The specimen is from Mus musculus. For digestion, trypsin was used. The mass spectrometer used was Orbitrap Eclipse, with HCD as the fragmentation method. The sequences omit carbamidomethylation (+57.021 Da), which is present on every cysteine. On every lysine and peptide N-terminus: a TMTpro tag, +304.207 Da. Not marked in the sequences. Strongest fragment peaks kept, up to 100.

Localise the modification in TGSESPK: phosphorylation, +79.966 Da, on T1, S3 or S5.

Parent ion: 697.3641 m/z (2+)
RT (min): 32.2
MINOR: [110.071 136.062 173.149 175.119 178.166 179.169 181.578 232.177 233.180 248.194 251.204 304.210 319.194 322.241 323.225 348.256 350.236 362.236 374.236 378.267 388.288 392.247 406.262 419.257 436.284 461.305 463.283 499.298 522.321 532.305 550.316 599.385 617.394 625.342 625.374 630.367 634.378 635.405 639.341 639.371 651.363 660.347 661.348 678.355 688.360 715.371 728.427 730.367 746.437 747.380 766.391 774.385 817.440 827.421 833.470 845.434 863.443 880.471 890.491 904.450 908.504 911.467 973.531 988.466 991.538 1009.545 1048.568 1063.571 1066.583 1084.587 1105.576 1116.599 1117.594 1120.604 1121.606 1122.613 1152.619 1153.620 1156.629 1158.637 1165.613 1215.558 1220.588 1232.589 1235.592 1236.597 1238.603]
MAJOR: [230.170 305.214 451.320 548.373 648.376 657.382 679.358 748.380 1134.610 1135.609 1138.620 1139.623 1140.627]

The peptide is TGSES(ph)PK, with the modification on S5. When tested against b3 at 550.316, b4 at 679.358 and y3 at 715.371, the placement at S5 holds and the placement at S3 does not. The evidence from b1 at 406.262, b3 at 550.316 and b4 at 679.358 fits S5 and not T1.

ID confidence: 0.99
Identified fragments: cleaved tag 305.214, a1 378.267, b1 406.262, y1 451.320, b2 463.283, a3 522.321, b3-H2O 532.305, y2 548.373, b3 550.316, y3-H3PO4 617.394, prec-H3PO4^2+ 648.376, a4 651.363, b4-H2O 661.348, b4 679.358, prec-H2O^2+ 688.360, y3 715.371, y4-H3PO4 746.437, b5-H3PO4 748.380, y5-H3PO4 833.470, b6-H3PO4 845.434, y6-H3PO4 890.491, y6 988.466